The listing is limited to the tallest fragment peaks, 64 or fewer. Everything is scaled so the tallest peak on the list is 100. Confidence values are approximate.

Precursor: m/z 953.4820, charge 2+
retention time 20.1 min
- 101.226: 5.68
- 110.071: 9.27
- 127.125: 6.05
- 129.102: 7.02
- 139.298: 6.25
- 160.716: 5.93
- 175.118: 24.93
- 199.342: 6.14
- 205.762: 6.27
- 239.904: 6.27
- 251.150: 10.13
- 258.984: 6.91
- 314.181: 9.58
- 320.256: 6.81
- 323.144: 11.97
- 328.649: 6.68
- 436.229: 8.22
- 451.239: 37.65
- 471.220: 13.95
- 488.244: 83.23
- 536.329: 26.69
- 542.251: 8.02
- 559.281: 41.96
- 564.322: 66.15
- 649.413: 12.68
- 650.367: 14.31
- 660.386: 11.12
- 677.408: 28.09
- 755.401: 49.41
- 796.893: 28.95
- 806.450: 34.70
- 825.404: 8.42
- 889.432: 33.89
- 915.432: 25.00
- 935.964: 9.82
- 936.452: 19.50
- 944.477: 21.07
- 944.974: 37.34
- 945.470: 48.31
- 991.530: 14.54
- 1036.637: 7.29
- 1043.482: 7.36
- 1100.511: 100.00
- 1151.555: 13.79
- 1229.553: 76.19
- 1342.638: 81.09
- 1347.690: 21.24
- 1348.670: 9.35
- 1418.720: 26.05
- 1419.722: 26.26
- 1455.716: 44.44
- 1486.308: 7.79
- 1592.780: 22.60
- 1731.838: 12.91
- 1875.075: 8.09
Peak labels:
175.118 → y1
488.244 → y4
559.281 → y5
755.401 → y7
915.432 → y8
1043.482 → y9
1100.511 → y10
1229.553 → y11
1342.638 → y12
1455.716 → y13
1592.780 → y14
796.893 → y14 2+
889.432 → y16 2+
314.181 → b3
451.239 → b4
564.322 → b5
677.408 → b6
806.450 → b7
991.530 → b9
1151.555 → b10
1347.690 → b12
1418.720 → b13
1731.838 → b16
471.220 → y4-NH3
542.251 → y5-NH3
660.386 → b6-NH3
536.329 → a5
649.413 → a6
944.477 → precursor-H2O 2+
944.974 → precursor-NH3 2+
251.150 → int. HL
323.144 → int. GQH
436.229 → int. GQHL
110.071 → imm H
945.470 → precursor-NH3 2+ M+1
1419.722 → b13 M+1
Possible identities:
  KGQHLLEGQC[Carbamidomethyl]PVAPSER (0.99)
Mods: carbamidomethylation on C10
Formula: C80H132N26O26S
Monoisotopic mass: 1904.9527 Da
Matched intensity: 88%
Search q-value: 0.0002
Protein: Trefoil factor 2-like (LOC116305200, A0A6P8IY78)
Observed mass: 1904.949 Da

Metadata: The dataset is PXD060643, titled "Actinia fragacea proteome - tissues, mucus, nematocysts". The sample under study is from Actinia fragacea. Recorded for this sample: extract: SDT buffer protein extract, trypsin digest. Digested with trypsin. Instrument: Q Exactive HF.